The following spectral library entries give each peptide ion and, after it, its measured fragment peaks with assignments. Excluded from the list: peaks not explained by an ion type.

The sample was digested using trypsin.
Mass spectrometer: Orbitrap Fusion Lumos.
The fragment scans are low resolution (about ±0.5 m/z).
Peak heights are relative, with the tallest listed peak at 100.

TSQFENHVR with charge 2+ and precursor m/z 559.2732
161.1(4.9) a2, 175.2(5.8) y1, 189.2(5.8) b2, 274.3(7.2) y2, 299.2(4.2) b3-H2O, 317.2(5.4) b3
401.3(6.8) y6^2, 411.3(8.5) y3, 464.3(4.5) b4, 465.5(17.8) y7^2, 508.9(29.7) y8^2, 525.3(22.2) y4
550.5(25.1) precursor-H2O^2, 575.3(1.5) b5-H2O, 636.3(3.1) y5-H2O, 654.4(41.7) y5, 784.4(7.2) y6-NH3, 801.4(100.0) y6
816.4(2.3) a7, 844.4(5.2) b7, 911.6(3.4) y7-H2O, 912.5(17.9) y7-NH3, 929.5(43.2) y7, 943.5(5.1) b8
998.6(2.2) y8-H2O, 1016.6(7.5) y8
Confidence: very high, 99%

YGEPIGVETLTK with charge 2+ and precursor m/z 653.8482
221.3(15.6) b2, 248.3(2.4) y2, 322.3(3.5) a3, 350.3(12.0) b3, 447.3(2.7) b4, 462.5(6.1) y4
479.6(51.5) y9^2, 532.3(2.7) a5, 560.4(3.2) b5, 573.5(2.8) y5-H2O, 591.5(14.9) y5, 690.5(6.8) y6
716.5(2.3) b7, 729.5(3.1) y7-H2O, 747.5(59.4) y7, 860.5(18.9) y8, 939.6(4.7) y9-H2O, 957.6(100.0) y9
1068.6(3.2) y10-H2O, 1086.7(4.7) y10, 1143.7(17.6) y11
Confidence: very high, 99%

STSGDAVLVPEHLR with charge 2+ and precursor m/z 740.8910
175.2(4.8) y1, 425.3(6.0) y3, 430.3(10.2) b5-H2O, 448.3(6.5) b5, 501.3(11.2) b6-H2O, 519.3(7.5) b6
554.3(5.3) y4, 590.4(5.7) a7, 600.4(10.4) b7-H2O, 618.3(10.1) b7, 634.4(7.0) y5-NH3, 651.5(100.0) y5
713.5(8.5) b8-H2O, 750.5(52.3) y6, 812.5(5.3) b9-H2O, 830.5(6.3) b9, 846.5(10.1) y7-NH3, 863.6(98.9) y7
962.6(43.5) y8, 1033.7(27.9) y9, 1148.7(12.8) y10, 1188.7(5.3) y11-NH3, 1205.7(14.9) y11, 1292.7(17.0) y12
Confidence: very high, 99%

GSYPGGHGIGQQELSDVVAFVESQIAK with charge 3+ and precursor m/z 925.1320
519.4(12.4) b6, 546.3(25.6) y5, 656.3(9.0) b7, 675.4(39.0) y6, 682.6(10.0) b14-H2O^2, 691.6(11.2) b14^2
774.5(43.5) y7, 783.6(14.1) b16-H2O^2, 792.6(26.2) b16^2, 826.5(23.0) b9, 842.0(9.9) b17^2, 883.6(9.4) b10
921.6(67.3) y8, 992.6(100.0) y9, 1011.5(18.2) b11, 1091.7(82.3) y10, 1139.6(20.3) b12, 1190.7(19.3) y11
1233.8(14.8) y24^2, 1268.7(33.6) b13, 1305.8(24.8) y12, 1381.7(15.7) b14, 1392.8(36.6) y13, 1505.9(9.2) y14
1583.8(16.7) b16
Confidence: very high, 99%

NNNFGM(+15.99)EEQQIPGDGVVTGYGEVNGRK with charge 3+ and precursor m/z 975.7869
229.2(6.7) b2, 343.1(7.3) b3, 541.0(9.2) y10^2 or b9^2, 573.4(6.1) y5, 590.4(7.5) y11^2, 668.5(7.3) y13^2
702.4(4.8) y6, 759.5(15.9) y7, 794.1(10.7) y16-H2O^2 or y22^3, 803.1(81.2) y16^2, 850.5(7.2) y17-H2O^2, 859.7(13.3) y17^2
922.7(10.2) y8, 952.5(8.0) b8, 979.5(36.4) y9, 1080.6(46.3) y10, 1162.6(4.8) y11-NH3, 1179.6(32.9) y11
1191.5(8.4) b10-NH3, 1208.6(10.1) b10, 1218.8(14.4) y23^2, 1304.6(10.4) b11-NH3, 1321.6(8.9) b11, 1335.8(21.3) y13
1507.8(4.5) y15, 1586.8(9.9) y16-H2O, 1604.8(100.0) y16, 1718.0(5.9) y17
Confidence: very high, 99%

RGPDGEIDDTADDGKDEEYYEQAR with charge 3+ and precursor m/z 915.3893
186.2(3.7) a2, 374.4(8.4) y3, 426.3(21.8) b4, 503.3(9.5) y4, 528.7(3.5) b10^2, 612.4(17.2) b6
665.8(4.5) y10^2, 666.4(23.2) y5, 694.6(21.0) y11^2, 697.5(3.5) a7, 725.4(12.6) b7, 752.1(17.9) y12^2
809.7(8.8) y13^2, 820.4(5.6) b16-H2O^2, 829.5(54.8) y6 or b16^2, 840.5(24.2) b8, 845.1(6.1) y14^2, 894.0(8.9) b17^2
895.5(18.2) y15^2, 909.8(34.7) precursor-H2O^3, 937.4(3.7) b9-H2O, 940.5(5.0) y7-H2O, 953.1(7.8) y16^2, 955.5(43.1) b9
958.5(38.8) y7, 1038.6(9.0) b10-H2O, 1056.5(16.2) b10, 1069.5(7.9) y8-H2O, 1087.5(40.7) y8, 1099.6(9.1) a11
1109.5(3.3) b11-H2O, 1127.6(19.9) b11, 1151.2(3.8) y20-H2O^2, 1160.3(14.1) y20^2, 1184.6(8.8) y9-H2O, 1185.6(3.3) y9-H2O isotope
1202.6(100.0) y9, 1224.5(5.2) b12-H2O, 1242.6(35.7) b12, 1294.8(3.6) y23^2, 1330.7(8.6) y10, 1339.6(5.4) b13-H2O
1357.6(46.5) b13, 1387.7(17.4) y11, 1396.6(4.8) b14-H2O, 1414.6(28.5) b14, 1502.7(12.4) y12, 1599.8(3.3) y13-H2O
1617.7(15.3) y13, 1688.7(5.7) y14
Confidence: very high, 99%